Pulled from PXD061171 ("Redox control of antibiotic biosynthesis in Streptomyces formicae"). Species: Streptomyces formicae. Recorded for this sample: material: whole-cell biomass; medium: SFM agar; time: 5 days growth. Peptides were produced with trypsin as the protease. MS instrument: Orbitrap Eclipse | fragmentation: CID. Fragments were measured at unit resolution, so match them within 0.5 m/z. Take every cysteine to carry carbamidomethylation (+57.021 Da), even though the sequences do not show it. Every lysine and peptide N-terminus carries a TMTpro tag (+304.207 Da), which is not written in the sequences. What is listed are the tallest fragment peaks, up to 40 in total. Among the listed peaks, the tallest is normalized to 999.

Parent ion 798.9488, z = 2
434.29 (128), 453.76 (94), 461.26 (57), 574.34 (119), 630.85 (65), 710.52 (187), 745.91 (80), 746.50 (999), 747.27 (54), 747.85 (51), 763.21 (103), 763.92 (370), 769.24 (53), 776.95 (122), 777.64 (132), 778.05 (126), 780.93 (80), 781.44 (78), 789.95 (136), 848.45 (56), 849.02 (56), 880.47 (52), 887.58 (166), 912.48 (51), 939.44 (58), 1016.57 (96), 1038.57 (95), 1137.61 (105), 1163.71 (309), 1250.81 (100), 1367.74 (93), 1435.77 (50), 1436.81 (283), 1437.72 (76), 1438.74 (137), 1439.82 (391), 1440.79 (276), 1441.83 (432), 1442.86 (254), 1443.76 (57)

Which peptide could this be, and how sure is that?
EFEATGVVLTAR
Confidence: high, 99%

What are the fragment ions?
434.29  b1
710.52  b3
781.44  b4
789.95  precursor-H2O 2+
887.58  y9
939.44  b6
1016.57  y10
1038.57  b7
1137.61  b8
1163.71  y11
1250.81  b9

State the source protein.
Enhanced serine sensitivity protein SseB (KY5_5627, A0A291QGT4), residues 173 to 184.